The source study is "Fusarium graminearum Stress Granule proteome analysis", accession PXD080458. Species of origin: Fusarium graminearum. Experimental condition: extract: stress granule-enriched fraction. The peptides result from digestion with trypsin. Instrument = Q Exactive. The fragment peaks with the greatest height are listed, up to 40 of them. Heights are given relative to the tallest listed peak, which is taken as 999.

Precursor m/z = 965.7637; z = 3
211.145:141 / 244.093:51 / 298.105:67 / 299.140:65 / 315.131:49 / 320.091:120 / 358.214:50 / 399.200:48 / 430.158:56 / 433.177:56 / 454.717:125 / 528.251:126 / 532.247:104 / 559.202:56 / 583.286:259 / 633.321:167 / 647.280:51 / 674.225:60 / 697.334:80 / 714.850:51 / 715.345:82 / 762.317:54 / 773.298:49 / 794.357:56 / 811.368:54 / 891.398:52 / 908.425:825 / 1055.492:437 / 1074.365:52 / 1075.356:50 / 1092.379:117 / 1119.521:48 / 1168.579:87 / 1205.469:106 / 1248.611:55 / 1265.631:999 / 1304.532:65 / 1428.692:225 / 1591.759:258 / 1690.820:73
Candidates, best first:
#1 ANEDEDVDGM[Oxidation]IVYYPIFPNNPSHDK, probability 99%
Modifications: oxidation on M10
Formula: C127H183N31O45S
Monoisotopic mass: 2894.2705 Da
Precursor mass error: -0.4 ppm
Backbone bonds with an ion: 17 of 24
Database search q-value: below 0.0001
Precursor neutral mass: 2894.269 Da
Labelled peaks: 399.200 (y3), 583.286 (y5), 697.334 (y6), 811.368 (y7), 908.425 (y8), 454.717 (y8^2+), 1055.492 (y9), 528.251 (y9^2+), 1168.579 (y10), 1265.631 (y11), 633.321 (y11^2+), 1428.692 (y12), 714.850 (y12^2+), 1591.759 (y13), 1690.820 (y14), 315.131 (b3), 430.158 (b4), 559.202 (b5), 674.225 (b6), 773.298 (b7), 1092.379 (b10), 1205.469 (b11), 1304.532 (b12), 891.398 (y8-NH3), 1248.611 (y11-NH3), 298.105 (b3-NH3), 1074.365 (b10-H2O), 1075.356 (b10-NH3), 211.145 (PI internal), 244.093 (NE internal), 320.091 (DGM[Oxidation] internal), 358.214 (PIF internal), 433.177 (DGM[Oxidation]I internal), 715.345 (y12^2+ 13C)